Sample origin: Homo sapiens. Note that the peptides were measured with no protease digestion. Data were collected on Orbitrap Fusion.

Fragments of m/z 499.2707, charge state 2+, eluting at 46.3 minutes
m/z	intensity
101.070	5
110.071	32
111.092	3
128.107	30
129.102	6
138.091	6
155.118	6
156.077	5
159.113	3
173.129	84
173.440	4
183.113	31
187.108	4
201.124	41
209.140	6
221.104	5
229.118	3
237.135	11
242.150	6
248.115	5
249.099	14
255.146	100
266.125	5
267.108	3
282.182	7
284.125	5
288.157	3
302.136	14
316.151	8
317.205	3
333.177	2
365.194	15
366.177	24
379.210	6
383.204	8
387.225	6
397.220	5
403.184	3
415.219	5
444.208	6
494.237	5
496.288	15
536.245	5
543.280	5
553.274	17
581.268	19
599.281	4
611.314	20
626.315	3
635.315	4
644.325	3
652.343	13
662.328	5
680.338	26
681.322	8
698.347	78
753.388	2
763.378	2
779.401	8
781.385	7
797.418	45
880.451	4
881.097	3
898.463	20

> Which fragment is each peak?
- y2 +HV, 255.146
- y3 +Q, 383.204
- y4 +L, 496.288
- y5 +D, 611.314
- y6 +S, 698.347
- y7 +V, 797.418
- y8 +T, 898.463
- b2 +VT, 201.124
- b4 +VS, 387.225
- b8, 880.451
- y2-H2O, 237.135
- y3-H2O, 365.194
- y3-NH3, 366.177
- y6-H2O, 680.338
- y6-NH3, 681.322
- y7-H2O, 779.401
- b2-H2O, 183.113
- b3-H2O, 282.182
- a2, 173.129
- int VS-CO, 159.113
- int VS, 187.108
- int DL, 229.118
- int LQ, 242.150
- int QH, 266.125
- int VSD-H2O, 284.125
- int TVS, 288.157
- int VSD, 302.136
- int SDL, 316.151
- int LQH, 379.210
- int TVSD, 403.184
- int VSDL, 415.219
- int SDLQ, 444.208
- int DLQH, 494.237
- Q immonium, 101.070
- H immonium, 110.071

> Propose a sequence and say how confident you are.
VTVSDLQHV (very strong)